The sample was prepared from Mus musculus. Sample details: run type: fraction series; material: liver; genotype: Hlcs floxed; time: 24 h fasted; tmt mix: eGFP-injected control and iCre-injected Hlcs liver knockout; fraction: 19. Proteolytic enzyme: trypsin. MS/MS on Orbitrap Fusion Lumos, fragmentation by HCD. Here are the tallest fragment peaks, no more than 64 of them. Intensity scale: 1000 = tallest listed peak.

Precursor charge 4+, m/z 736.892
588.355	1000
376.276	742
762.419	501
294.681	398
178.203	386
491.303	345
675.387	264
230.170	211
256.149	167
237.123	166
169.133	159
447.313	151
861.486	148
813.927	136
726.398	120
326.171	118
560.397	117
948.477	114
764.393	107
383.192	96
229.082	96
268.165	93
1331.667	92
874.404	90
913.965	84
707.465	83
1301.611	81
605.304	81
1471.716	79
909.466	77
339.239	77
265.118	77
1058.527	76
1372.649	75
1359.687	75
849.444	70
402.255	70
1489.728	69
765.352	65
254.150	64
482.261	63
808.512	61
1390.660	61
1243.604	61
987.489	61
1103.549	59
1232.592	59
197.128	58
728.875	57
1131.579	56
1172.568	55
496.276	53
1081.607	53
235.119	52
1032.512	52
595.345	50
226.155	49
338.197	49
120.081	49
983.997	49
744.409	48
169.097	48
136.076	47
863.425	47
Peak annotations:
* 376.276 = y1
* 491.303 = y2
* 588.355 = y3
* 294.681 = y3++
* 675.387 = y4
* 338.197 = y4++
* 762.419 = y5
* 861.486 = y6
* 268.165 = b3
* 496.276 = b5
* 595.345 = b6
* 909.466 = b9
* 1359.687 = b13
* 728.875 = b14++
* 764.393 = b15++
* 813.927 = b16++
* 849.444 = b17++
* 913.965 = b18++
* 744.409 = y5-H2O
* 948.477 = b19-H2O++
* 983.997 = b20-H2O++
* 169.097 = internal PA
* 169.133 = internal PV-CO
* 197.128 = internal PV
* 235.119 = internal HP
* 254.150 = internal GPV
* 326.171 = internal PVE
* 383.192 = internal GPVE
* 230.170 = whole tag
Peptide: IGPVEVENALAEHPAVAESAVVSSPDK(tmt)
Assignment confidence: 99%
Alternative assignments: none in contention
Modified residues: a TMT 6/10/11-plex tag on K27
Chemical formula: C126[13C]4H211N32[15N]O44
Calculated monoisotopic mass: 2943.5392 Da
Matched intensity: 63%
Bonds covered: 16 of 26
Source protein: Acyl-coenzyme A synthetase ACSM1, mitochondrial (Acsm1, Q91VA0)
Order taken from the database: I1-P3, V4-E5, E7-A9, L10-H13, S19-V21